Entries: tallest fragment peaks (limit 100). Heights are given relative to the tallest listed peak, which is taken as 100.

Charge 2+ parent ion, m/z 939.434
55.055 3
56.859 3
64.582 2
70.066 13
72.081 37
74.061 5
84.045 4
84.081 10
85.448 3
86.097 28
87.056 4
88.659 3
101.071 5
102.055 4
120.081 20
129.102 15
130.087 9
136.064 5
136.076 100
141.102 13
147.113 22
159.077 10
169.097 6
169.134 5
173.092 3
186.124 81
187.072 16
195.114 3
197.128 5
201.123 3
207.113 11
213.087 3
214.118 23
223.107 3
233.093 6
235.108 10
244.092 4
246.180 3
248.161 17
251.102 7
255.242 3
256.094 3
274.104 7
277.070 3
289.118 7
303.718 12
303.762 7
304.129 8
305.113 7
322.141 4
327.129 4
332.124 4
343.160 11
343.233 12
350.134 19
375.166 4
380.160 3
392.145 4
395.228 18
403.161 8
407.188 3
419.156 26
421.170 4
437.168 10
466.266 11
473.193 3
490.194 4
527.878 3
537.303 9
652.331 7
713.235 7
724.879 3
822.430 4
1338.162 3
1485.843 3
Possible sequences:
1) DAYSFSADQAGLDAAFTK (firm, 99%)
Elemental formula: C83H120N20O30 | Theoretical neutral mass: 1876.8479 Da | Explained intensity: 56% | Bond coverage: 10 of 17 | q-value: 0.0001 | Protein: Proline--tRNA ligase (proS, A0ABM9MRV8) | Residues: 159-176 | Species: Fructobacillus tropaeoli | Measured neutral mass: 1876.853 Da | Order not shown by the fragments: D1-A2, F5-A10, G11-L12
Labelled peaks:
74.061	immonium T
84.045	immonium Q-NH3
84.081	immonium K-NH3
86.097	immonium L/I
101.071	immonium Q
120.081	immonium F
129.102	y1-H2O
130.087	y1-NH3
136.076	immonium Y
147.113	y1
159.077	a2
187.072	b2
207.113	int. AY-CO
223.107	int. YS-CO
233.093	int. YS-H2O
235.108	int. AY
244.092	int. DQ
248.161	y2
251.102	int. YS
256.094	int. SAD-H2O
274.104	int. SAD
322.141	a3
332.124	b3-H2O
350.134	b3
395.228	y3
419.156	b4-H2O
421.170	int. FSAD
437.168	b4
466.266	y4
537.303	y5
652.331	y6
822.430	y8

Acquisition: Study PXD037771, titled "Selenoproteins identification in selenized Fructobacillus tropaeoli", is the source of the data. Taxon: Fructobacillus tropaeoli. Sample details: strain: CRL 2034; material: cell-free extract; medium: MRSf; time: 24 h growth; extract: size-exclusion chromatography selenium peak fraction, trypsin digest. Cleaved with trypsin. Fragmentation: HCD; instrument: Q Exactive HF.